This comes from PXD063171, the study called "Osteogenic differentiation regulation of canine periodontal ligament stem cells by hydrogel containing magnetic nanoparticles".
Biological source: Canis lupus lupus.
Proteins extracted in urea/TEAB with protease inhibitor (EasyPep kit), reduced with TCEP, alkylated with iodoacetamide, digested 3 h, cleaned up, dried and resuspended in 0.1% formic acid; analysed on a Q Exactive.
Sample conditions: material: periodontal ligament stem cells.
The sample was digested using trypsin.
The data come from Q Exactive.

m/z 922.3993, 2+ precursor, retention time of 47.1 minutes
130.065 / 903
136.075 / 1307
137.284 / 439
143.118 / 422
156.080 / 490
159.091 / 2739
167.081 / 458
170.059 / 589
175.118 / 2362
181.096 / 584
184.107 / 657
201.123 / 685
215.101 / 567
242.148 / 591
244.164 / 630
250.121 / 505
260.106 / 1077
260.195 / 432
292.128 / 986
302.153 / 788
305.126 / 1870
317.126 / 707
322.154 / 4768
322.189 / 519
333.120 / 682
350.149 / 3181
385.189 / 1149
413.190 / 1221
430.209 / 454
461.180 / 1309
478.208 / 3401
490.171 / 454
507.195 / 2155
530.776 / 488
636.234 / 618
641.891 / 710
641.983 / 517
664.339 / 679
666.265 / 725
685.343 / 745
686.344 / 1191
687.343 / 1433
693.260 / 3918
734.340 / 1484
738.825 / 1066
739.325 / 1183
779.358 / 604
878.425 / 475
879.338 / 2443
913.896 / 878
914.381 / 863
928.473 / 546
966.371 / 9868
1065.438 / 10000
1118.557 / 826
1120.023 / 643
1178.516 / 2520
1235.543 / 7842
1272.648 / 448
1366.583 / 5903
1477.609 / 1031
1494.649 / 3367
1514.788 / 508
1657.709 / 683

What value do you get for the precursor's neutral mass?
1842.784 Da, calculated as (m/z − 1.00728) × 2.

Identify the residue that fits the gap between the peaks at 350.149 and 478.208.
Observed difference: 128.059. Matching residue: glutamine (Q). Residue mass: 128.059.

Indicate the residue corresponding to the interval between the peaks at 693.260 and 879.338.
For a gap of 186.078, the match is tryptophan (W), with residue mass 186.079.

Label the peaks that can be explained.
175.118 (y1 +R), 507.195 (y4 +GC[Carbamidomethyl]D), 636.234 (y5 +E), 693.260 (y6 +G), 879.338 (y7 +W), 966.371 (y8 +S), 1065.438 (y9 +V), 1178.516 (y10 +I), 1235.543 (y11 +G), 1366.583 (y12 +M), 1494.649 (y13 +Q), 1657.709 (y14 +Y), 350.149 (b2 +WY), 478.208 (b3 +Q), 666.265 (b5 +MG), 779.358 (b6 +I), 878.425 (b7 +V), 490.171 (y4-17), 1477.609 (y13-17), 738.825 (y13-18^2), 461.180 (b3-17), 322.154 (a2), 260.106 (int(QM)), 292.128 (int(YQ)), 302.153 (int(MGI)), 317.126 (int(QMG)), 430.209 (int(QMGI)), 136.075 (imm. Y), 159.091 (imm. W), 739.325 (y13-18^2 13C)

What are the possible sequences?
WYQMGIVSWGEGC[Carbamidomethyl]DR (very strong)